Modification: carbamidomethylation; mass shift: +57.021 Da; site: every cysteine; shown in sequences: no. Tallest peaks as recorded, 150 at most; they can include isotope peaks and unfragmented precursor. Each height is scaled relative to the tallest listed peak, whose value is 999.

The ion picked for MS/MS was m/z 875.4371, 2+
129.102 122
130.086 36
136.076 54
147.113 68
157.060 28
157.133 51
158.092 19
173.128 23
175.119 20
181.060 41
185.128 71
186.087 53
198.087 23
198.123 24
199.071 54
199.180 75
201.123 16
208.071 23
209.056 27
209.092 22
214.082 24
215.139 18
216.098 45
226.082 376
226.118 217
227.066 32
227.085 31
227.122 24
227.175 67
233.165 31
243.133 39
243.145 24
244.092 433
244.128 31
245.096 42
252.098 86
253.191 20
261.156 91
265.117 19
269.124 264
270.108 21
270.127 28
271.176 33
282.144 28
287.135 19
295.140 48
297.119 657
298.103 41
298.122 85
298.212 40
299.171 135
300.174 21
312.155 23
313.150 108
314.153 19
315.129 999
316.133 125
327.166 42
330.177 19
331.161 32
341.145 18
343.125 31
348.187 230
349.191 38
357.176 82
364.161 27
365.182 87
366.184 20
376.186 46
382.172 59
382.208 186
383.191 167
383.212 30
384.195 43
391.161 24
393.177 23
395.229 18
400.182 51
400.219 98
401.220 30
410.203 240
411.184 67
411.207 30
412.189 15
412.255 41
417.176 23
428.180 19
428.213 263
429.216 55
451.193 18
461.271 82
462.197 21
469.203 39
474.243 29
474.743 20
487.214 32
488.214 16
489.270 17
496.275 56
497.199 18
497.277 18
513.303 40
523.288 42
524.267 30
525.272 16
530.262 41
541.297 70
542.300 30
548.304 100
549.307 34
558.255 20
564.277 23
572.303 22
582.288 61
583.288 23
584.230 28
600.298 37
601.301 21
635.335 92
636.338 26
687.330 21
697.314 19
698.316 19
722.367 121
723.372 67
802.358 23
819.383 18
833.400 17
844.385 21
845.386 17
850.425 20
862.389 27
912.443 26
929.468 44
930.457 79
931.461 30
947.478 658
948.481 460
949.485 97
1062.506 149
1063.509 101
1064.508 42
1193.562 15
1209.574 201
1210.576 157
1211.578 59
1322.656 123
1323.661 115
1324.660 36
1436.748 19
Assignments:
m/z 147.113: y1 +K
m/z 261.156: y2 +N
m/z 348.187: y3 +S
m/z 461.271: y4 +I
m/z 548.304: y5 +S
m/z 635.335: y6 +S
m/z 722.367: y7 +S
m/z 850.425: y8 +Q
m/z 947.478: y9 +P
m/z 474.243: y9^2
m/z 1062.506: y10 +D
m/z 1209.574: y11 +F
m/z 1322.656: y12 +L
m/z 244.092: b2 +EN
m/z 315.129: b3 +A
m/z 428.213: b4 +L
m/z 541.297: b5 +L
m/z 129.102: y1-18
m/z 130.086: y1-17
m/z 243.145: y2-18
m/z 244.128: y2-17
m/z 330.177: y3-18
m/z 331.161: y3-17
m/z 833.400: y8-17
m/z 929.468: y9-18
m/z 930.457: y9-17
m/z 226.082: b2-18
m/z 227.066: b2-17
m/z 297.119: b3-18
m/z 298.103: b3-17
m/z 410.203: b4-18
m/z 411.184: b4-17
m/z 523.288: b5-18
m/z 524.267: b5-17
m/z 216.098: a2
m/z 287.135: a3
m/z 400.219: a4
m/z 513.303: a5
m/z 157.133: internal-AL-28
m/z 158.092: internal-NA-28
m/z 173.128: internal-SI-28
m/z 185.128: internal-AL
m/z 186.087: internal-NA
m/z 198.123: internal-PQ-28
m/z 199.180: internal-LL-28
m/z 201.123: internal-SI
m/z 226.118: internal-PQ
m/z 227.175: internal-LL
m/z 295.140: internal-PQS-18
m/z 298.212: internal-ALL
m/z 299.171: internal-NAL
m/z 313.150: internal-PQS
m/z 341.145: internal-DPQ
m/z 376.186: internal-LFD
m/z 400.182: internal-PQSS
m/z 412.255: internal-NALL
m/z 428.180: internal-DPQS
m/z 487.214: internal-PQSSS
m/z 488.214: internal-FDPQ
m/z 489.270: internal-LLFD
m/z 600.298: internal-PQSSSI
m/z 227.085: b2-18+i
m/z 227.122: internal-PQ+i
m/z 245.096: b2+i
m/z 298.122: b3-18+i
m/z 300.174: internal-NAL+i
m/z 314.153: internal-PQS+i
m/z 316.133: b3+i
m/z 349.191: y3+i
m/z 401.220: a4+i
m/z 411.207: b4-18+i
m/z 412.189: b4-17+i
m/z 429.216: b4+i
m/z 474.743: y9^2+i
m/z 525.272: b5-17+i
m/z 542.300: b5+i
m/z 549.307: y5+i
m/z 601.301: internal-PQSSSI+i
m/z 636.338: y6+i
m/z 723.372: y7+i
m/z 931.461: y9-17+i
m/z 948.481: y9+i
m/z 949.485: y9+2i
m/z 1063.509: y10+i
m/z 1064.508: y10+2i
m/z 1210.576: y11+i
m/z 1211.578: y11+2i
m/z 1323.661: y12+i
m/z 1324.660: y12+2i
Possible identities:
- ENALLFDPQSSSISNK | 0.99
Formula: C75H120N20O28
Calculated mass: 1748.8581 Da
Precursor error: +0.9 ppm
Bond coverage: 14 of 15
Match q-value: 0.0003
Order not fixed by the main ion series: E1-N2

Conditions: The digesting enzyme was trypsin. Instrument: Q Exactive; fragmentation: HCD.